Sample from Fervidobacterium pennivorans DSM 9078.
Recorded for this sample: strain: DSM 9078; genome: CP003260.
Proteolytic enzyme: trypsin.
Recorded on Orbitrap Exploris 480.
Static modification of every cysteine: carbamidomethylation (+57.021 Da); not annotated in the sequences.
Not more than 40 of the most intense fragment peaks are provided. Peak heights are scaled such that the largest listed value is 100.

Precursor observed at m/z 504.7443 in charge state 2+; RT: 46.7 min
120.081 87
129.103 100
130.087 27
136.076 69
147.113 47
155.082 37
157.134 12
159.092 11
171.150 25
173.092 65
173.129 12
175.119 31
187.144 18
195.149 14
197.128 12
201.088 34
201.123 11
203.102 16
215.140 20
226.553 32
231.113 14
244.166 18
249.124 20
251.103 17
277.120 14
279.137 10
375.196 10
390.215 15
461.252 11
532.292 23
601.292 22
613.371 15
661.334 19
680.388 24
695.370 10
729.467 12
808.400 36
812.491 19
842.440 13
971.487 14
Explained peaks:
ion	m/z
y1	147.113
y3	390.215
y4	461.252
y5	532.292
y6	661.334
y7	808.400
b2	201.088
y1-H2O	129.103
y1-NH3	130.087
a2	173.092
immonium F	120.081
immonium W	159.092
ID: AEFEAAGWK
Estimated probability: 0.99
Calculated mass: 1007.4712 Da
Precursor mass error: +2.8 ppm
Explained intensity: 47%
Bonds covered: 6 of 8
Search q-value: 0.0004
Organism: Fervidobacterium pennivorans
Measured neutral mass: 1007.474 Da
Residues the ladder does not order: A1-E2, G7-W8